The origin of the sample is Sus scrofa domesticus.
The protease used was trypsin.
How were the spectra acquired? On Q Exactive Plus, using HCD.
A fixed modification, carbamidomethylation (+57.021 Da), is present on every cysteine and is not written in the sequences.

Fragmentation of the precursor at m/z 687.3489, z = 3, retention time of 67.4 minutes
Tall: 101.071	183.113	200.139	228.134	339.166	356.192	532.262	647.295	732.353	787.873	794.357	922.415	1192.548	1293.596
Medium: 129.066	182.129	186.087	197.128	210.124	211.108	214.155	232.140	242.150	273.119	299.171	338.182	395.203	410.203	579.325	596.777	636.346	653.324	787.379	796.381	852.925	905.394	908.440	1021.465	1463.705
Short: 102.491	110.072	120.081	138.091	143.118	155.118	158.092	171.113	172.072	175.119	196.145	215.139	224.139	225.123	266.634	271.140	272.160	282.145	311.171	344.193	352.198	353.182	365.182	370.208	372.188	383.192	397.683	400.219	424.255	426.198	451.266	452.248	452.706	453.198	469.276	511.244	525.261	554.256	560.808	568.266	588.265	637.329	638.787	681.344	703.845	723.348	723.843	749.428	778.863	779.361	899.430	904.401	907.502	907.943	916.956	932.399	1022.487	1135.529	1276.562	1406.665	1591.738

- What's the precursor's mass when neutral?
  Result 2059.025 Da; calc: (m/z − 1.00728) × 3.

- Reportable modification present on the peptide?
  No, there is none to report.

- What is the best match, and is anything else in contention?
  1. QVQIQGLTGNVQFDHYGR - 0.99

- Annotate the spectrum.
  101.071 (a1); 110.072 (immonium H); 120.081 (immonium F); 143.118 (int. GL-CO); 158.092 (y1-NH3); 171.113 (int. GL); 172.072 (int. GN); 175.119 (y1); 186.087 (int. QG); 197.128 (int. LT-H2O); 200.139 (a2); 210.124 (b2-H2O); 211.108 (b2-NH3); 214.155 (int. QI-CO); 215.139 (int. LT); 228.134 (b2); 232.140 (y2); 242.150 (int. QI); 266.634 (y4^2+); 271.140 (int. GNV); 272.160 (int. GLT); 273.119 (int. TGN); 299.171 (int. IQG); 338.182 (b3-H2O); 339.166 (b3-NH3); 356.192 (b3); 370.208 (int. QIQ); 372.188 (int. TGNV); 395.203 (y3); 397.683 (y6^2+); 400.219 (int. QGLT); 451.266 (b4-H2O); 452.248 (b4-NH3); 452.706 (y7-H2O^2+); 453.198 (y7-NH3^2+); 469.276 (b4); 511.244 (y8^2+); 532.262 (y4); 568.266 (y9^2+); 579.325 (b5-H2O); 588.265 (y10-NH3^2+); 596.777 (y10^2+); 636.346 (b6-H2O); 637.329 (b6-NH3); 638.787 (y11-NH3^2+); 647.295 (y5); 681.344 (precursor-H2O^3+); 703.845 (y12^2+); 723.348 (y13-H2O^2+); 723.843 (y13-NH3^2+); 732.353 (y13^2+); 749.428 (b7-H2O); 787.379 (y14-H2O^2+); 787.873 (y14-NH3^2+); 794.357 (y6); 796.381 (y14^2+); 852.925 (y15^2+); 904.401 (y7-H2O); 905.394 (y7-NH3); 907.502 (b9-H2O); 907.943 (y16-H2O^2+); 908.440 (y16-NH3^2+); 916.956 (y16^2+); 922.415 (y7); 1135.529 (y9); 1192.548 (y10); 1276.562 (y11-NH3); 1293.596 (y11); 1463.705 (y13)